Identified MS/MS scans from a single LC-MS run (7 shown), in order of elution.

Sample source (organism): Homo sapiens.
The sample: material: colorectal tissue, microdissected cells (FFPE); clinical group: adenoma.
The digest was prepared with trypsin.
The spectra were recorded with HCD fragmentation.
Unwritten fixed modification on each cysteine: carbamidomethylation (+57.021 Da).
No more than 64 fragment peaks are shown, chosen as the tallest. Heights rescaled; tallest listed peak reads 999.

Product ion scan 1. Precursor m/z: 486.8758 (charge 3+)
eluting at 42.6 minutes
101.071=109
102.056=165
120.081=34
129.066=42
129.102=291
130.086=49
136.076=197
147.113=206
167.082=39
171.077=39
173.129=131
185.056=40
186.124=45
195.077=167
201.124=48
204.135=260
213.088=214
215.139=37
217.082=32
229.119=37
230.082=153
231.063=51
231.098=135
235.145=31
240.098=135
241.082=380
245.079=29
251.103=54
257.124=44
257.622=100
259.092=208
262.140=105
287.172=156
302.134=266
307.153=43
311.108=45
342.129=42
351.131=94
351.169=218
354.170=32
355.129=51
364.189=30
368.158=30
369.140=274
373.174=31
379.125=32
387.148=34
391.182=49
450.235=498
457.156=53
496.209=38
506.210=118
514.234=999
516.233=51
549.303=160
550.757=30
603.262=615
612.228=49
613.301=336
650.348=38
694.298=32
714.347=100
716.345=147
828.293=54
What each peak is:
| m/z | ion |
|---|---|
| 147.11 | y1 |
| 204.14 | y2 |
| 351.17 | y3 |
| 514.23 | y4 |
| 257.62 | y4++ |
| 613.30 | y5 |
| 307.15 | y5++ |
| 714.35 | y6 |
| 259.09 | b2 |
| 387.15 | b3 |
| 129.10 | y1-H2O |
| 130.09 | y1-NH3 |
| 186.12 | y2-H2O |
| 287.17 | y3-CH4SO |
| 450.24 | y4-CH4SO |
| 549.30 | y5-CH4SO |
| 650.35 | y6-CH4SO |
| 241.08 | b2-H2O |
| 369.14 | b3-H2O |
| 612.23 | b5-H2O |
| 828.29 | b7-H2O |
| 102.06 | a1 |
| 231.10 | a2 |
| 173.13 | internal-TV-CO |
| 201.12 | internal-TV |
| 217.08 | internal-DT |
| 231.06 | internal-DD |
| 257.12 | internal-QQ |
| 311.11 | internal-YM(+15.99) |
| 364.19 | internal-TVY |
| 101.07 | immonium Q |
| 136.08 | immonium Y |
Top candidate: EEQQDDTVYM(+15.99)GK, 99%
Protein: Dynactin subunit 1 (DCTN1, Q14203)

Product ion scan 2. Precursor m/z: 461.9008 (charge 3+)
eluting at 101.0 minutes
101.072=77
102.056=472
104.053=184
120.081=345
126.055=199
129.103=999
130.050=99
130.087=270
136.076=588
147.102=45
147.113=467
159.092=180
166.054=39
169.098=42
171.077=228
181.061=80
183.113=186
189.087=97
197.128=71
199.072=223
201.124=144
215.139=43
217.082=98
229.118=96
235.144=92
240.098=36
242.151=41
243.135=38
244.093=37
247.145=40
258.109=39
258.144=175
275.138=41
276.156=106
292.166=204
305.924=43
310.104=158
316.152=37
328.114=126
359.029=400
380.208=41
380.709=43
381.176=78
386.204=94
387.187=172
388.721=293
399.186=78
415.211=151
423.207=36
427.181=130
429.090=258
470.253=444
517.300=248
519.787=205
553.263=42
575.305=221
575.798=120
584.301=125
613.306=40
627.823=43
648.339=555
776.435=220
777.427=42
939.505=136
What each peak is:
| m/z | ion |
|---|---|
| 147.11 | y1 |
| 276.16 | y2 |
| 517.30 | y4 |
| 648.34 | y5 |
| 776.44 | y6 |
| 388.72 | y6++ |
| 939.51 | y7 |
| 470.25 | y7++ |
| 519.79 | y8++ |
| 627.82 | y10++ |
| 217.08 | b2 |
| 129.10 | y1-H2O |
| 130.09 | y1-NH3 |
| 258.14 | y2-H2O |
| 386.20 | y3-H2O |
| 387.19 | y3-NH3 |
| 380.21 | y6-NH3++ |
| 575.31 | y9-H2O++ |
| 575.80 | y9-NH3++ |
| 199.07 | b2-H2O |
| 328.11 | b3-H2O |
| 427.18 | b4-H2O |
| 102.06 | a1 |
| 189.09 | a2 |
| 201.12 | internal-EV-CO |
| 229.12 | internal-EV |
| 240.10 | internal-QE-H2O |
| 242.15 | internal-LQ |
| 258.11 | internal-QE |
| 292.17 | internal-YK |
| 316.15 | internal-SEV |
| 423.21 | internal-YKM |
| 101.07 | immonium Q |
| 104.05 | immonium M |
| 136.08 | immonium Y |
Top candidate: ESEVYKMLQEK, 99%
Protein: PDZ and LIM domain protein 1 (PDLIM1, O00151)

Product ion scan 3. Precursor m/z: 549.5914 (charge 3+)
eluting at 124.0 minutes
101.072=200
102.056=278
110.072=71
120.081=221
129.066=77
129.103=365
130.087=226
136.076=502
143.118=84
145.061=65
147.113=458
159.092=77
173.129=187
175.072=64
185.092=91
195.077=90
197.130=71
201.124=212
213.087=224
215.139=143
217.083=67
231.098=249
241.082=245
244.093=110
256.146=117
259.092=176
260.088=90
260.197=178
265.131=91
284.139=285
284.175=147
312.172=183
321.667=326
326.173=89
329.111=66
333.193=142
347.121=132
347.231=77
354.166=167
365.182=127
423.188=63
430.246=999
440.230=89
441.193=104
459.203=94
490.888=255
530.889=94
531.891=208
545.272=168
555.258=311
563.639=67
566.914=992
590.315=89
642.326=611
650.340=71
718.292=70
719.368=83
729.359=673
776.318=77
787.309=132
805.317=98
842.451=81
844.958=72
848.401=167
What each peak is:
| m/z | ion |
|---|---|
| 147.11 | y1 |
| 333.19 | y2 |
| 430.25 | y3 |
| 545.27 | y4 |
| 642.33 | y5 |
| 321.67 | y5++ |
| 729.36 | y6 |
| 365.18 | y6++ |
| 842.45 | y7 |
| 259.09 | b2 |
| 459.20 | b4 |
| 718.29 | b7 |
| 805.32 | b8 |
| 129.10 | y1-H2O |
| 130.09 | y1-NH3 |
| 241.08 | b2-H2O |
| 354.17 | b3-H2O |
| 441.19 | b4-H2O |
| 787.31 | b8-H2O |
| 102.06 | a1 |
| 231.10 | a2 |
| 145.06 | internal-SG |
| 173.13 | internal-LS-CO |
| 175.07 | internal-SS |
| 185.09 | internal-SP |
| 201.12 | internal-LS |
| 213.09 | internal-PD |
| 256.15 | internal-PW-CO |
| 260.09 | internal-SGD |
| 284.14 | internal-PW |
| 347.12 | internal-SSGD |
| 159.09 | immonium W |
Top candidate: EELSSGDSLSPDPWK, 99%
Protein: Afadin (AFDN, P55196)

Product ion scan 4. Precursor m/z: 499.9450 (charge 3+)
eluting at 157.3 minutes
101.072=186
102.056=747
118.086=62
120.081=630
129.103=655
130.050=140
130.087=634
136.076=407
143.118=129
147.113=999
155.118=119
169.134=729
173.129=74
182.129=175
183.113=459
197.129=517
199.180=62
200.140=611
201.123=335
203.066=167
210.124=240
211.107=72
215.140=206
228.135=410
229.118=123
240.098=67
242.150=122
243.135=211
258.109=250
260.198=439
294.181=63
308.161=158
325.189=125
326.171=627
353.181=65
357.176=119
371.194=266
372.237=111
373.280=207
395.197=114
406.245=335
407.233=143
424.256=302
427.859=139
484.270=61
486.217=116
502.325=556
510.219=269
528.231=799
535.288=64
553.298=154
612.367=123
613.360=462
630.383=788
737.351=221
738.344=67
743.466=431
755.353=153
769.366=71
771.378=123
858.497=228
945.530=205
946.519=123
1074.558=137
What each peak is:
| m/z | ion |
|---|---|
| 147.11 | y1 |
| 260.20 | y2 |
| 373.28 | y3 |
| 502.33 | y4 |
| 630.38 | y5 |
| 743.47 | y6 |
| 372.24 | y6++ |
| 858.50 | y7 |
| 945.53 | y8 |
| 1074.56 | y9 |
| 228.14 | b2 |
| 325.19 | b3 |
| 424.26 | b4 |
| 553.30 | b5 |
| 755.35 | b7 |
| 129.10 | y1-H2O |
| 130.09 | y1-NH3 |
| 612.37 | y5-H2O |
| 613.36 | y5-NH3 |
| 210.12 | b2-H2O |
| 211.11 | b2-NH3 |
| 308.16 | b3-NH3 |
| 406.25 | b4-H2O |
| 407.23 | b4-NH3 |
| 535.29 | b5-H2O |
| 737.35 | b7-H2O |
| 101.07 | a1 |
| 200.14 | a2 |
| 169.13 | internal-VP-CO |
| 197.13 | internal-VP |
| 201.12 | internal-VE-CO |
| 203.07 | internal-SD |
| 215.14 | internal-EI-CO |
| 229.12 | internal-VE |
| 240.10 | internal-QE-H2O |
| 242.15 | internal-LQ |
| 243.14 | internal-EI |
| 258.11 | internal-QE |
| 326.17 | internal-PVE |
| 353.18 | internal-LQE-H2O |
| 357.18 | internal-DLQ |
| 371.19 | internal-LQE |
| 486.22 | internal-DLQE |
| 528.23 | internal-PVESD |
| 102.06 | immonium E |
Top candidate: QVPVESDLQEIIK, 99%

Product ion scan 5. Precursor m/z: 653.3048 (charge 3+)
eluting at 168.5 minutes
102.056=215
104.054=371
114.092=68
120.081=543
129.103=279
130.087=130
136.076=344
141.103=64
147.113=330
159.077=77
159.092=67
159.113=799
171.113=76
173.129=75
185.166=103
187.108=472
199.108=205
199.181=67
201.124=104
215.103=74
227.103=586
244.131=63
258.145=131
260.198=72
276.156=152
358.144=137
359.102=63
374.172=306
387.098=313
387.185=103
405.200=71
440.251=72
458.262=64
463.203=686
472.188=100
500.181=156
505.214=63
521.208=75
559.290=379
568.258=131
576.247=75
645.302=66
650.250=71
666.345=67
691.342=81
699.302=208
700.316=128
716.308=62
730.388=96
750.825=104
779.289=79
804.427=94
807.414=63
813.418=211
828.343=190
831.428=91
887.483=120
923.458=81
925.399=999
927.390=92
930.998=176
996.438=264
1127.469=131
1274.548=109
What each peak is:
| m/z | ion |
|---|---|
| 147.11 | y1 |
| 276.16 | y2 |
| 405.20 | y3 |
| 568.26 | y4 |
| 699.30 | y5 |
| 828.34 | y6 |
| 925.40 | y7 |
| 463.20 | y7++ |
| 996.44 | y8 |
| 1127.47 | y9 |
| 1274.55 | y10 |
| 750.83 | y12++ |
| 187.11 | b2 |
| 458.26 | b5 |
| 831.43 | b8 |
| 129.10 | y1-H2O |
| 130.09 | y1-NH3 |
| 258.15 | y2-H2O |
| 387.19 | y3-H2O |
| 440.25 | b5-H2O |
| 666.35 | b7-H2O |
| 813.42 | b8-H2O |
| 159.11 | a2 |
| 159.08 | internal-GT |
| 171.11 | internal-IG |
| 199.11 | internal-TP |
| 227.10 | internal-PE |
| 358.14 | internal-PEM |
| 374.17 | internal-PEF |
| 505.21 | internal-PEFM |
| 521.21 | internal-PEMY |
| 576.25 | internal-PEFMA |
| 650.25 | internal-PEMYE |
| 779.29 | internal-PEMYEE |
| 102.06 | immonium E |
| 104.05 | immonium M |
| 120.08 | immonium F |
| 136.08 | immonium Y |
Top candidate: SVIGTPEFMAPEMYEEK, 99%

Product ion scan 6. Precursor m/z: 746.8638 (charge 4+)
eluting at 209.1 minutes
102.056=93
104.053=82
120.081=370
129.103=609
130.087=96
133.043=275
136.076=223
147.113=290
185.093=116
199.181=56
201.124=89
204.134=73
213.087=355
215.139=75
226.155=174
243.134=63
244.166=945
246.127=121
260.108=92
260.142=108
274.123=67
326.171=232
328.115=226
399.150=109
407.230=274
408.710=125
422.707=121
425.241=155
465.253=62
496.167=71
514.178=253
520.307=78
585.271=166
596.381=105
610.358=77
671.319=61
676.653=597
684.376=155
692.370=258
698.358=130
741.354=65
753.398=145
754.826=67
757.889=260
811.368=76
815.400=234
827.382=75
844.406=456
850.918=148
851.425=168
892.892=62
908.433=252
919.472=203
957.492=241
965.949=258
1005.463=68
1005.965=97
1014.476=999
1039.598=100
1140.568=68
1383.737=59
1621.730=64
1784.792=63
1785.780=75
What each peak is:
| m/z | ion |
|---|---|
| 147.11 | y1 |
| 244.17 | y2 |
| 407.23 | y3 |
| 1039.60 | y8 |
| 1383.74 | y12 |
| 692.37 | y12++ |
| 757.89 | y13++ |
| 815.40 | y14++ |
| 850.92 | y15++ |
| 908.43 | y16++ |
| 965.95 | y17++ |
| 1014.48 | y18++ |
| 676.65 | y18+++ |
| 260.14 | b2 |
| 684.38 | b6 |
| 844.41 | b7 |
| 422.71 | b7++ |
| 957.49 | b8 |
| 129.10 | y1-H2O |
| 130.09 | y1-NH3 |
| 226.16 | y2-H2O |
| 1005.46 | y18-H2O++ |
| 1005.97 | y18-NH3++ |
| 827.38 | b7-NH3 |
| 185.09 | internal-PD-CO |
| 201.12 | internal-SL |
| 213.09 | internal-PD |
| 246.13 | internal-CI-CO |
| 260.11 | internal-VC |
| 274.12 | internal-CI |
| 326.17 | internal-PDI |
| 328.12 | internal-PDD |
| 399.15 | internal-PDDA |
| 425.24 | internal-PDIV |
| 514.18 | internal-PDDAD |
| 585.27 | internal-PDIVC |
| 698.36 | internal-PDIVCI |
| 104.05 | immonium M |
| 133.04 | immonium C(cam) |
| 136.08 | immonium Y |
| 851.43 | y15++ isotope |
Top candidate: MKPDIVCIPDDADMGTADSLRYIYPK, 99%
Protein: Translation initiation factor eIF2B subunit gamma (EIF2B3, Q9NR50)

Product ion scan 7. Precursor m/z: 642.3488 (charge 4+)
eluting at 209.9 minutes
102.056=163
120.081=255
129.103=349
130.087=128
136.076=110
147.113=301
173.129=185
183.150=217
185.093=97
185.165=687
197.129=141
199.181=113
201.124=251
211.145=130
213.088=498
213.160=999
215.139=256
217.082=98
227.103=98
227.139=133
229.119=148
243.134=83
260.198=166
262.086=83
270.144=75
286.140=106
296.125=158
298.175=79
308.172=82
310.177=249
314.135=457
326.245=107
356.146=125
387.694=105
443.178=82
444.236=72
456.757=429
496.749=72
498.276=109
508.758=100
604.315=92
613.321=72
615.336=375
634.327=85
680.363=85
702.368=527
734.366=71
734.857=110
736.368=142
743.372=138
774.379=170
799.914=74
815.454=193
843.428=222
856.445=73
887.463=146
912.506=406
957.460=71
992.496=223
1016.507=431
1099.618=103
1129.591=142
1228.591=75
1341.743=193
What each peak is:
| m/z | ion |
|---|---|
| 147.11 | y1 |
| 260.20 | y2 |
| 615.34 | y5 |
| 308.17 | y5++ |
| 702.37 | y6 |
| 815.45 | y7 |
| 912.51 | y8 |
| 456.76 | y8++ |
| 613.32 | y11++ |
| 213.16 | b2 |
| 326.25 | b3 |
| 1099.62 | b9 |
| 1341.74 | b11 |
| 129.10 | y1-H2O |
| 130.09 | y1-NH3 |
| 498.28 | y9-H2O++ |
| 604.32 | y11-H2O++ |
| 185.17 | a2 |
| 173.13 | internal-LS-CO |
| 183.15 | internal-IP-CO |
| 185.09 | internal-SP |
| 201.12 | internal-LS |
| 211.15 | internal-IP |
| 213.09 | internal-PD |
| 215.14 | internal-LE-CO |
| 217.08 | internal-DT |
| 227.10 | internal-PE |
| 229.12 | internal-ID |
| 243.13 | internal-LE |
| 296.13 | internal-PDT-H2O |
| 298.18 | internal-PLS |
| 314.14 | internal-PDT |
| 356.15 | internal-PEE |
| 443.18 | internal-EPDT |
| 774.38 | internal-PERYID |
| 102.06 | immonium E |
| 136.08 | immonium Y |
Top candidate: VLIPERYIDLEPDTPLSPEELK, 90%
Protein: Pleckstrin homology domain-containing family A member 6 (PLEKHA6, Q9Y2H5)